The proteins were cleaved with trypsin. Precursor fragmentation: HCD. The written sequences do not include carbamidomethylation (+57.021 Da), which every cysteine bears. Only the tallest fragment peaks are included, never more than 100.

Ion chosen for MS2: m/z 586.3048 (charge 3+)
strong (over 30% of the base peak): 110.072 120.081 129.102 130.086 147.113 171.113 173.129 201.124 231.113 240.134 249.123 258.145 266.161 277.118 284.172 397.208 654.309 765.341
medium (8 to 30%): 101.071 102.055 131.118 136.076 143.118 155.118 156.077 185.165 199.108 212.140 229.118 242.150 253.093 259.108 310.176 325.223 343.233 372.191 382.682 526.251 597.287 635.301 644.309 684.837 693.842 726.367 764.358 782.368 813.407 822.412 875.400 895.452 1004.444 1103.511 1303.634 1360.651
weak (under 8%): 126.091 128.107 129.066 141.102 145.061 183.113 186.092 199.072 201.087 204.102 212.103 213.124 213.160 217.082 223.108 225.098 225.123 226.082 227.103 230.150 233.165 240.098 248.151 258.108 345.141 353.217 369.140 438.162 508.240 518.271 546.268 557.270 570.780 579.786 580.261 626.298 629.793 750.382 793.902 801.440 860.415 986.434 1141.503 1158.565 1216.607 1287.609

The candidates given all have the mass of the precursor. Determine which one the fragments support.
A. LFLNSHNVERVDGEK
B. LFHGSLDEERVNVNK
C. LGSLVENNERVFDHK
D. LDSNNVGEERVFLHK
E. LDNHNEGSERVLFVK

C

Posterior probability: 0.99
Ion assignments: 147.11 y1 | 284.17 y2 | 546.27 y4 | 801.44 y6 | 1158.57 y9 | 579.79 y9++ | 1287.61 y10 | 644.31 y10++ | 693.84 y11++ | 750.38 y12++ | 793.90 y13++ | 822.41 y14++ | 171.11 b2 | 258.15 b3 | 129.10 y1-H2O | 130.09 y1-NH3 | 266.16 y2-H2O | 570.78 y9-H2O++ | 635.30 y10-H2O++ | 684.84 y11-H2O++ | 813.41 y14-H2O++ | 240.13 b3-H2O | 353.22 b4-H2O | 143.12 a2 | 230.15 a3 | 518.27 int(RVFD) | 102.06 imm(E) | 110.07 imm(H) | 120.08 imm(F)